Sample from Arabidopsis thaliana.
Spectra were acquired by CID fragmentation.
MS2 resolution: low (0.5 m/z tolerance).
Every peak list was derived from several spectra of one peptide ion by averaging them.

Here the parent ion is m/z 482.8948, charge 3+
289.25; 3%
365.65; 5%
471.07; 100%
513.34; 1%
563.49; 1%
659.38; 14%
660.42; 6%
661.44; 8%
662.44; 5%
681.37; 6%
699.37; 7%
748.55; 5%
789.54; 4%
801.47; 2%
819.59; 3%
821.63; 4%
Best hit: [iTRAQ8plex]-QGGGGSGGSYC[Carbamidomethyl]R (60%)
Fragment matches: 471.07 is y10-NH3 2+; 661.44 is b5; 662.44 is b5 M+1; 681.37 is y6-H2O; 699.37 is y6; 748.55 is b6